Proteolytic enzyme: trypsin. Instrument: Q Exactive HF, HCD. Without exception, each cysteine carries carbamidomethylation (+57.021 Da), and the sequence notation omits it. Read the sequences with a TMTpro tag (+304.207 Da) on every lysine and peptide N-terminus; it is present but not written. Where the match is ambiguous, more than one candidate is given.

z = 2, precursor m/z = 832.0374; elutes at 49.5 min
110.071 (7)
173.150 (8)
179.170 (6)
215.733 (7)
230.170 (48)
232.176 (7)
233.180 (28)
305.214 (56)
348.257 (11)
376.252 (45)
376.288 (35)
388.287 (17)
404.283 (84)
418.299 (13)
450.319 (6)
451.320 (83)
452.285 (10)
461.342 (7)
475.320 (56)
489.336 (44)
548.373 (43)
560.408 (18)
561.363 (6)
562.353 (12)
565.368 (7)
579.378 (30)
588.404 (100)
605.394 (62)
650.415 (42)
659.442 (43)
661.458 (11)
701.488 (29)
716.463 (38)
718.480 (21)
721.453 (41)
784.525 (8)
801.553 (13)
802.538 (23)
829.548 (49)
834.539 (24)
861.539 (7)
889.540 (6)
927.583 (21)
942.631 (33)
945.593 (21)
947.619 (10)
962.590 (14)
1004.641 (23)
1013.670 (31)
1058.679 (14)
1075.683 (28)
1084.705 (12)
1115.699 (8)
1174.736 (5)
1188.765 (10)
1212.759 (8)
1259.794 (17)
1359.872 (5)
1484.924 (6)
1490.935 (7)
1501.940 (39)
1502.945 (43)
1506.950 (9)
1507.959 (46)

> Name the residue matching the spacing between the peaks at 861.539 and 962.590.
The gap is 101.051, which matches threonine (T), residue mass 101.048.

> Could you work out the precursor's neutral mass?
First m/z − 1.00728, then × 2: 1662.060 Da.

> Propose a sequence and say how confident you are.
1) ALVLTE(me)IGPK, probability 0.90

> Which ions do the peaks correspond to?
[(451.320, "y1"), (548.373, "y2"), (605.394, "y3"), (718.480, "y4"), (861.539, "y5"), (962.590, "y6"), (1174.736, "y8"), (376.252, "b1"), (489.336, "b2"), (588.404, "b3"), (701.488, "b4"), (802.538, "b5"), (945.593, "b6"), (1058.679, "b7"), (1115.699, "b8"), (1212.759, "b9"), (784.525, "b5-H2O"), (927.583, "b6-H2O"), (348.257, "a1"), (461.342, "a2"), (560.408, "a3"), (305.214, "whole tag")]